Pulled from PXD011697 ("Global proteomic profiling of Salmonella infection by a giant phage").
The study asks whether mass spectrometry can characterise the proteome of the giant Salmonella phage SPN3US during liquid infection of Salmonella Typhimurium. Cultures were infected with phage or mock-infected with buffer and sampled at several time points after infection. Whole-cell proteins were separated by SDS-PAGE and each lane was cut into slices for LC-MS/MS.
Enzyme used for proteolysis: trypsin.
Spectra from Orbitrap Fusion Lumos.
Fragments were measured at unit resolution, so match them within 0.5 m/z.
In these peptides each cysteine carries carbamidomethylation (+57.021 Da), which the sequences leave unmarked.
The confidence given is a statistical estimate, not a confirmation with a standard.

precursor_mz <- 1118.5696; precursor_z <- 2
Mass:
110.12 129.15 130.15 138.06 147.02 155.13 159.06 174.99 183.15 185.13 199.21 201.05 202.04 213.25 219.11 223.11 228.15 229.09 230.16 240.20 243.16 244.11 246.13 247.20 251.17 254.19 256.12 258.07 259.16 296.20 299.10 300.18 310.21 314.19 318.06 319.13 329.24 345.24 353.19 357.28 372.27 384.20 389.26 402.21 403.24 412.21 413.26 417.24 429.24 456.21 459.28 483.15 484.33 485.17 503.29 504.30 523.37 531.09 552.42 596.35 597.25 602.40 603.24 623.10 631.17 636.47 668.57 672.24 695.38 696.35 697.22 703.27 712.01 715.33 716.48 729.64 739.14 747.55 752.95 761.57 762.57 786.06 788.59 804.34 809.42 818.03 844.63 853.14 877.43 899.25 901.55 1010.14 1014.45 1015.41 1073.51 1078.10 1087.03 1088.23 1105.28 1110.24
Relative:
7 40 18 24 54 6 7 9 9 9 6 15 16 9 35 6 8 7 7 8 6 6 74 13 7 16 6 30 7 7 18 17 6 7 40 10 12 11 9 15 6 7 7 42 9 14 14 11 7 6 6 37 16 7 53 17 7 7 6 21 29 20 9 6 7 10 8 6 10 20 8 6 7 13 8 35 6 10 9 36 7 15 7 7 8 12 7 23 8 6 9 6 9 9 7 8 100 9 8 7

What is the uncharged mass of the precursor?
A neutral mass of 2235.125 Da follows from (m/z − 1.00728) × 2.

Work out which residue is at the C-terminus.
Lysine, K.

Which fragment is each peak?
y1-H2O (129.15) | y1 (147.02) | b2-H2O (201.05) | b2 (219.11) | y2-H2O (228.15) | y2 (246.13) | b3 (318.06) | y3 (345.24) | y4-H2O (384.20) | a4 (389.26) | y4 (402.21) | y4 isotope (403.24) | b4 (417.24) | y5 (503.29) | y5 isotope (504.30) | y6 (602.40) | y6 isotope (603.24) | y7 or y13++ (715.33) | b13++ (761.57) | b14++ (818.03) | y15++ (853.14) | y9 (901.55)

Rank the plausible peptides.
AM(ox)VVDQFRDQEGEIVTGVVK
Probability correct: 0.99

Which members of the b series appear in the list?
b2, b3, b4, b13 and b14.

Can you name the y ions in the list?
y1, y2, y3, y4, y5, y6, y9 and y15.

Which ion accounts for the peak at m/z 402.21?
Assignment for m/z 402.21: y4, i.e. the last 4 residues (GVVK), charge 1+.

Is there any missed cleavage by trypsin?
Missed sites: 1, after R8.